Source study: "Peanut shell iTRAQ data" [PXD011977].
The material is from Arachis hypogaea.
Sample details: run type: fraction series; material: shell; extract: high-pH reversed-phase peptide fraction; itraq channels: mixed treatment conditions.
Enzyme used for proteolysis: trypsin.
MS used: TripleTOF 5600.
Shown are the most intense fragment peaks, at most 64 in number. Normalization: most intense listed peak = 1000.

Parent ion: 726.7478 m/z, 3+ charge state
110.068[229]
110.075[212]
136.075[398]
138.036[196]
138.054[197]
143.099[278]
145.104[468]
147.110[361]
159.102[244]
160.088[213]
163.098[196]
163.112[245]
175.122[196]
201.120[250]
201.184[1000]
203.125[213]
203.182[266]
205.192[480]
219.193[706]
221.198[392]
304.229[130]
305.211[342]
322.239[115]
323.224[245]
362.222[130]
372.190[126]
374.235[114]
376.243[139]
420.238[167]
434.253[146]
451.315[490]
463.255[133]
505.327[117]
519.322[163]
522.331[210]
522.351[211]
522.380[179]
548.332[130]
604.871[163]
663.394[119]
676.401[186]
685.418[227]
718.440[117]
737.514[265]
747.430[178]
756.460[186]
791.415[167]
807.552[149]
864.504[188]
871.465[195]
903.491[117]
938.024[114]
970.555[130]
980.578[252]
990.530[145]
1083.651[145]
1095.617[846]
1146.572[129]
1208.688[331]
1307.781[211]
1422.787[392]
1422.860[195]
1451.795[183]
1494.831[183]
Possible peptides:
  [+304.2054]-K[+304.2054]AGDDLVDAYAK[+304.2054] (prob. 0.90)
Precursor error: -11.2 ppm | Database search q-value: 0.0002 | Species: Arachis hypogaea | Stretches of unproven order: A2-D5
Ions assigned:
136.075 → imm. Y
305.211 → whole tag
451.315 → y1+
505.327 → y2-NH3+
522.351 → y2+
685.418 → y3+
737.514 → b1+
747.430 → b9++
756.460 → y4+
970.555 → y6+
1083.651 → y7+
1095.617 → b5+
1208.688 → b6+
1307.781 → b7+
1422.787 → b8+